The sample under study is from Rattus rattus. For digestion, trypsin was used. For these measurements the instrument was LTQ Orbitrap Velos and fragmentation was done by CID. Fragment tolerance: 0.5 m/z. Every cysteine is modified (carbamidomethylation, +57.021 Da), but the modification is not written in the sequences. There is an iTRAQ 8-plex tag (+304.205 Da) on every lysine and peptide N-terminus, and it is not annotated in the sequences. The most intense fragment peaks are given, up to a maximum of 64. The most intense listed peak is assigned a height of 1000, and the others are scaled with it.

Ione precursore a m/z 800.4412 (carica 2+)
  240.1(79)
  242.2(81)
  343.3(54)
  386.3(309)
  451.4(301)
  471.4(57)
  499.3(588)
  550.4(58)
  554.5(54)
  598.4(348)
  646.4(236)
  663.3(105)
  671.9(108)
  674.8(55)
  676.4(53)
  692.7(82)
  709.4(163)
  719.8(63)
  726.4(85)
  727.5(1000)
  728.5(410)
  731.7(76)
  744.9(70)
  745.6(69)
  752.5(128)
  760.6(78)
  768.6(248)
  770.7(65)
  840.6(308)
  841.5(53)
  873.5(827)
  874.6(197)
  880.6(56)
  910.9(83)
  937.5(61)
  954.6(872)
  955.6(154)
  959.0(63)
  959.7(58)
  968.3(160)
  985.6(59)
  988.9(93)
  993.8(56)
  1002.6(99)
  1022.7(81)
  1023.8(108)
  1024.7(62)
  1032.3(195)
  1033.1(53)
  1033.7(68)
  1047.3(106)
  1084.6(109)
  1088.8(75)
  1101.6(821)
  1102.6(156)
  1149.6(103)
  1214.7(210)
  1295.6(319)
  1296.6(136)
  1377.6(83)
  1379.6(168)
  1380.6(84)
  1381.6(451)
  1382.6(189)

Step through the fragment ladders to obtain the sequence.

With a charge of 2+, the precursor at m/z 800.4412 amounts to 1598.868 Da as a neutral molecule.

y series, C-terminal end first, starting from the mass of water plus a proton (19.018):
y1 451.4: +432.4 = K(+304.21)
y2 598.4: +147.0 = F
y3 726.4: +128.0 = Q
y5 954.6: +228.2 = a gap that fits D + L/I, or E + V, or M + P, or N + N (order open)
y6 1101.6: +147.0 = a mass that would fit F, or M(+15.99)
From the final y ion to the whole peptide (MH+): 498.3 = a gap that fits G + H, or P + P, after taking off the terminal +304.21 (order open)

From a start of one proton (1.007), the b ions read from the N-terminal end:
b2 499.3: +498.3 = a gap that fits G + H, or P + P, after taking off the terminal +304.21 (order open)
b3 646.4: +147.1 = a mass that would fit F, or M(+15.99)
b4 745.6: +99.2 = V
b6 1002.6: +257.0 = a gap that fits A + W, or C(+57.02) + P, or E + Q, or R + T (order open)
b7 1149.6: +147.0 = F
From the end of the b ladder to the whole peptide (MH+, less water): 432.3 = K(+304.21)

From b 745.6, y 726.4 and the neutral mass: 128.9 = E

These singly charged ions give only part of the sequence: [498.3][147.1]VEQFK.

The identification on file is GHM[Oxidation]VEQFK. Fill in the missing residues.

498.3 Da is [iTRAQ8plex]-GH, whose residues add up to 498.286.
147.1 Da is M[Oxidation], whose residues add up to 147.035.
Total: 1598.870 Da calculated, 1598.868 Da from the precursor.

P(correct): 99%
Peak assignments: y1 451.4, a2 471.4, b2 499.3, y2 598.4, b3 646.4, y3-NH3 709.4, y3 726.4, b4-H2O 727.5, b4-H2O+i 728.5, b4 745.6, y5-NH3 937.5, y5 954.6, y5+i 955.6, b6-NH3 985.6, b6 1002.6, y6-NH3 1084.6, y6 1101.6, y6+i 1102.6, b7 1149.6